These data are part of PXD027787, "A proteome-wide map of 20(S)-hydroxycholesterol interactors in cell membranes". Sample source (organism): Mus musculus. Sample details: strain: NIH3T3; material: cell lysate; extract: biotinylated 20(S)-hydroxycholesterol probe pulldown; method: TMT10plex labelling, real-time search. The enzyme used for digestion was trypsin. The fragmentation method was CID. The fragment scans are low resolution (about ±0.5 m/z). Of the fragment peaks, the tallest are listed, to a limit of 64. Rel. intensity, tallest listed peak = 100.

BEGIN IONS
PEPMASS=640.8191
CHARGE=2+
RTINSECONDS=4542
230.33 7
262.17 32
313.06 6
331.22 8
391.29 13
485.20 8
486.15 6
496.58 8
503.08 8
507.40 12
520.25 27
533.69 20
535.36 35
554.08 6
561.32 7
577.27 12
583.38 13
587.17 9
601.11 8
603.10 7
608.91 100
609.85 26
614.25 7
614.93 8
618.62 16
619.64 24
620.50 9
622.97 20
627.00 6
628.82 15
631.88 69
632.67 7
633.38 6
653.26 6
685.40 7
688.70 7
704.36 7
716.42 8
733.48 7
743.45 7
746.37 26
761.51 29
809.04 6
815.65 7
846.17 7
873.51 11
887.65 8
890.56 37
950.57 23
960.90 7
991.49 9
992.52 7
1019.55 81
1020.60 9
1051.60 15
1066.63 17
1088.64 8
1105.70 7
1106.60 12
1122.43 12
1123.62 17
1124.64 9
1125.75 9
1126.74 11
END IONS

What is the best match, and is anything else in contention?
[+229.1629]-TGFPEEESR
Confidence: confident, 99%
Alternative assignments: none in contention

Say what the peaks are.
ion	m/z
y2	262.17
b1	331.22
y3	391.29
a3	507.40
y4	520.25
b3	535.36
parent-H2O²⁺	631.88
a5	733.48
b5-H2O	743.45
y6	746.37
b5	761.51
b6	890.56
y8	950.57
b7	1019.55
b7 M+1	1020.60
b8-H2O	1088.64
b8	1106.60

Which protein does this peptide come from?
Transport and Golgi organization protein 1 homolog (Mia3, Q8BI84), residues 652 to 660.